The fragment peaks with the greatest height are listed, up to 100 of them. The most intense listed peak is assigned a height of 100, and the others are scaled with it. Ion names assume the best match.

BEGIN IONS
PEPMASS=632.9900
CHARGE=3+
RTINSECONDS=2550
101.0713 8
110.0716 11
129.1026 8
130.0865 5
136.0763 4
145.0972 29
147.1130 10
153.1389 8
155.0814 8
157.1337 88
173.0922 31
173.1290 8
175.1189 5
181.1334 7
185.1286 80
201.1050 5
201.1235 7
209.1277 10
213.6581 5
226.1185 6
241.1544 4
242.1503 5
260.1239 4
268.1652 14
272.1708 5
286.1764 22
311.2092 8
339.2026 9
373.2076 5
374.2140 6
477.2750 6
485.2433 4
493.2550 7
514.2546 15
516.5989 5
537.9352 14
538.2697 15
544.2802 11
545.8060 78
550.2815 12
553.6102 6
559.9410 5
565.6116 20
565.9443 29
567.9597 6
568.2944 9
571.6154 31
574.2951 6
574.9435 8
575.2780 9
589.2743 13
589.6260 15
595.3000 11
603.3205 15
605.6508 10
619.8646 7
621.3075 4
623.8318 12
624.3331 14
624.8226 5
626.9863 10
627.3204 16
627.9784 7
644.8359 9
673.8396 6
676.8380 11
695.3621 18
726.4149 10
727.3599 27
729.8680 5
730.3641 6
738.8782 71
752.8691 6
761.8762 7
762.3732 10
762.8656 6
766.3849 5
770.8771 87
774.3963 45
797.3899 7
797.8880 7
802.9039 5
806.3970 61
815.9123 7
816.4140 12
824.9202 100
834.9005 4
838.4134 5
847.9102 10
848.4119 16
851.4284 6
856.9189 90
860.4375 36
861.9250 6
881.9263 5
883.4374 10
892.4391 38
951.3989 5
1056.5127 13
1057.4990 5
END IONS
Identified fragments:
ion	m/z
y15-CH4SO++	824.9202
y15++	856.9189
a2	157.1337
y13++	770.8771
b2	185.1286
y9++	545.8060
y13-CH4SO++	738.8782
y14++	806.3970
y14-CH4SO++	774.3963
y16++	892.4391
y16-CH4SO++	860.4375
internal AT	173.0922
y15+++	571.6154
internal AT-CO	145.0972
y12++	727.3599
b3	286.1764
y12-CH4SO++	695.3621
precursor-NH3+++	627.3204
y15-NH3++	848.4119
y14+++ M+1	538.2697
y10++	603.3205
b3-H2O	268.1652
y14+++	537.9352
y11++	676.8380
immonium H	110.0716
y13-H2O++ M+1	762.3732
precursor-H2O+++	626.9863
y15-H2O++	847.9102
y16-H2O++	883.4374
y11-CH4SO++	644.8359
b4-H2O	339.2026
internal AT-H2O	155.0814
y13-H2O++	761.8762
y14-NH3++	797.8880
y14-H2O++	797.3899
b16++	861.9250
y8++	477.2750
y1	175.1189
y2	272.1708
internal TAS	260.1239
Match: LATASTM[Oxidation]DHARHGFLPR, probability 99%
Calculated monoisotopic mass: 1895.9424 Da | Precursor error: +3.0 ppm | Share of listed intensity explained: 71% | Backbone bonds with an ion: 11 of 16 | Taxon: Mus musculus | Precursor neutral mass: 1895.948 Da | Stretches of unproven order: A10-L15

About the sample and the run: The biological material was derived from Mus musculus. Experimental condition: strain: C57BL/10J; extract: SDS lysate, MED FASP LysC and trypsin digest. The protein sample was treated with trypsin for digestion. Instrument = Q Exactive HF; fragmentation = HCD.